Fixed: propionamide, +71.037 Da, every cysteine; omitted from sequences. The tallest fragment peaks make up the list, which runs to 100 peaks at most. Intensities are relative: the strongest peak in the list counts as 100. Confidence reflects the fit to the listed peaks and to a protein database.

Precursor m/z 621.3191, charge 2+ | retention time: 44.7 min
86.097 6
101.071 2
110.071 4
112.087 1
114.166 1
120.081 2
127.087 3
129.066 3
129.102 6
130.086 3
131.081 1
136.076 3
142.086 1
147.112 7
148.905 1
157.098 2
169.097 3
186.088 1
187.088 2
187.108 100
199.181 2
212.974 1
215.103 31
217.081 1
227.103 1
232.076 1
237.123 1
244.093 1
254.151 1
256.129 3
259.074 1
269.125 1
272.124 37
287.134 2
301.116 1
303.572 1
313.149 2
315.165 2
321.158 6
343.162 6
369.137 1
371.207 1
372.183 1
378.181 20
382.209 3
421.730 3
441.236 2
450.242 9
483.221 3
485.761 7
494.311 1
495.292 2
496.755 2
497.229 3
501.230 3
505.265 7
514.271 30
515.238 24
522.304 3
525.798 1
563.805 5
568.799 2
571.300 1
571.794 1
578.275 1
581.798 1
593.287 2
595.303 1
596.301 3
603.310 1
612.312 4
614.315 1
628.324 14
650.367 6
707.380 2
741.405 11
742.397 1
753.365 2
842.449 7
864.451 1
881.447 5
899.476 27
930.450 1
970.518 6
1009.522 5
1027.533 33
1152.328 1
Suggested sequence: DVGAGTLLHGCK (confidence 99%)
Formula: C52H88N16O17S
Calculated monoisotopic mass: 1240.6234 Da
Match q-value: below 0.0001
Organism: Bos taurus
Order not shown by the fragments: none
Annotated peaks: {"86.097": "L/I immonium", "101.071": "int. GA-CO", "110.071": "H immonium", "129.066": "int. GA", "129.102": "y1-H2O", "130.086": "y1-NH3", "147.112": "y1", "157.098": "int. VG", "186.088": "int. GAG", "187.108": "a2", "215.103": "b2", "232.076": "int. GC", "272.124": "b3", "287.134": "int. GAGT", "315.165": "a4", "321.158": "y2", "343.162": "b4", "371.207": "y6++", "378.181": "y3", "421.730": "y7++", "441.236": "y8-H2O++", "450.242": "y8++", "483.221": "b6-H2O", "485.761": "y9++", "497.229": "y4-H2O", "501.230": "b6", "505.265": "y10-H2O++", "514.271": "y10++", "515.238": "y4", "563.805": "y11++", "596.301": "b7-H2O", "612.312": "prec-H2O++", "614.315": "b7", "628.324": "y5", "741.405": "y6", "842.449": "y7", "864.451": "b9", "899.476": "y8", "970.518": "y9", "1009.522": "y10-H2O", "1027.533": "y10"}

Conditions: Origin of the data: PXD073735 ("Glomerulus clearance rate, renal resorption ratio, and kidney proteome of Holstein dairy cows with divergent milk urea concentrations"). Sampled organism(s): Bos taurus. The sample: strain: German Holstein; material: kidney cortex and medulla; medium: total mixed ration, 15% crude protein. Protease for the digest: trypsin. The peptides were measured on Q Exactive HF.